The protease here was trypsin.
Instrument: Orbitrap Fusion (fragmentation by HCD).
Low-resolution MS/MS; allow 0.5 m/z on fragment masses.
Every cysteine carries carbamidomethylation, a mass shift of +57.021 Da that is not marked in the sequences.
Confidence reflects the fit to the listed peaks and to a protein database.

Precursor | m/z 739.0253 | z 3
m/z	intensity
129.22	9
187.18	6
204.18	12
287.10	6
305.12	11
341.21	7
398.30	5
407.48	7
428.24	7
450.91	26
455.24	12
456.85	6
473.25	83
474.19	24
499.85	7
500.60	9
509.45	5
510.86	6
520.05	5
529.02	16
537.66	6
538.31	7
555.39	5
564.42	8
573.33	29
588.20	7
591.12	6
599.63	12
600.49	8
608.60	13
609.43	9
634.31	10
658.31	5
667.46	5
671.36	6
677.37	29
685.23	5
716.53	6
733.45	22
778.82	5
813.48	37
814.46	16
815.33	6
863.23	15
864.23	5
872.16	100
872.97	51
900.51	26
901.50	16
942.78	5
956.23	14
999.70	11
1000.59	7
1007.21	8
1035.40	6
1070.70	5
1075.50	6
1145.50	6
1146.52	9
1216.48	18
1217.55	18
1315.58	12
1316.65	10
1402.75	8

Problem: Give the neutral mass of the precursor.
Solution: Subtract 1.00728 from the m/z and multiply the result by 3: 2214.054 Da.

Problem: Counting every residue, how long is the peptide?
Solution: 22 residues.

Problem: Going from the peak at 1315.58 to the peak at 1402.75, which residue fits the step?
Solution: It works out to 87.17, which fits serine (S) (residue mass 87.03).

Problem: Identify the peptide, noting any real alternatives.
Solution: ADEQRDQSSGAAVSPKDPATGK (confidence 0.99)

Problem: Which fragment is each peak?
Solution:
- 204.18: y2
- 287.10: y3-H2O
- 305.12: y3
- 407.48: y8++
- 450.91: y9++
- 455.24: y5-H2O
- 473.25: y5
- 474.19: y5 isotope
- 509.45: b9++
- 564.42: b11-H2O++
- 573.33: b11++
- 588.20: y6
- 599.63: y13++ or b12-H2O++
- 634.31: y19+++ or y14-H2O++
- 658.31: b13++
- 677.37: y20+++
- 716.53: y7
- 813.48: y8
- 872.16: b17++
- 900.51: y9
- 901.50: y9 isotope
- 956.23: b19++
- 999.70: y10
- 1000.59: y10 isotope
- 1070.70: y11
- 1145.50: b11
- 1216.48: b12
- 1315.58: b13
- 1316.65: b13 isotope
- 1402.75: b14

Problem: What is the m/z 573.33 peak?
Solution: m/z: 573.33 | Ion: b11++ | Description: the first 11 residues (ADEQRDQSSGA), charge 2+